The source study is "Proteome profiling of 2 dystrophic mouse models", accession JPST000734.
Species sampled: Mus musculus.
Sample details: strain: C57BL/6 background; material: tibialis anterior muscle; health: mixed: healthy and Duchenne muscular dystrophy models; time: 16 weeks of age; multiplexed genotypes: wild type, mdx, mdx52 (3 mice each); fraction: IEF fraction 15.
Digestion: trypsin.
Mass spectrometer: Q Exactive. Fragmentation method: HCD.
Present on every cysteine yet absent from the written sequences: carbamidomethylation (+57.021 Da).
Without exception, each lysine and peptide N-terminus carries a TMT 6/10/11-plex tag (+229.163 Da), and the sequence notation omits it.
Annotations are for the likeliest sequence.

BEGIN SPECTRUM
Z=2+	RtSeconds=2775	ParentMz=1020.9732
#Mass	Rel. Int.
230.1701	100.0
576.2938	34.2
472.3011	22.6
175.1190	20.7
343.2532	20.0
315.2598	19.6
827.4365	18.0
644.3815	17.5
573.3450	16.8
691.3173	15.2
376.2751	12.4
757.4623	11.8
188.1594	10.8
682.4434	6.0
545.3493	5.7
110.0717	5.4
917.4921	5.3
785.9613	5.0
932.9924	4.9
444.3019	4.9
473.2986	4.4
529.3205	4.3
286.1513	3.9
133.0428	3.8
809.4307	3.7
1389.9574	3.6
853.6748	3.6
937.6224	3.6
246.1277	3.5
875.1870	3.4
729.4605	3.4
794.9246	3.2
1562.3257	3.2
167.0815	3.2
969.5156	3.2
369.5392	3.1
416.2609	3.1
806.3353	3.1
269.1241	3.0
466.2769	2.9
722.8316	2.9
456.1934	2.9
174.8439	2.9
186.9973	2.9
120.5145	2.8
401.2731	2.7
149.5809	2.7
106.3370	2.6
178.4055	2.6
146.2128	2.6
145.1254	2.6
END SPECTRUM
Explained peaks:
| m/z | ion |
|---|---|
| 175.1190 | y_1 +R |
| 416.2609 | y_3 +LQ |
| 576.2938 | y_4 +C |
| 691.3173 | y_5 +D |
| 806.3353 | y_6 +D |
| 343.2532 | b_1 +L |
| 472.3011 | b_2 +E |
| 573.3450 | b_3 +T |
| 644.3815 | b_4 +A |
| 757.4623 | b_5 +L |
| 917.4921 | b_6 +C |
| 286.1513 | y_2-NH3 |
| 315.2598 | a_1 |
| 444.3019 | a_2 |
| 545.3493 | a_3 |
| 133.0428 | Imm-C(cam) |
| 230.1701 | cleaved tag |
Leading candidate: LETALCSCADDCLQR (99%)
Modified residues: only the fixed ones | Chemical formula: C78[13C]4H138N23[15N]O30S3 | Monoisotopic mass: 2039.9277 Da | Mass error: +2.0 ppm | Share of listed intensity explained: 68% | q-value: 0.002 | Organism: Mus musculus | Order not shown by the fragments: S7-A9, L13-Q14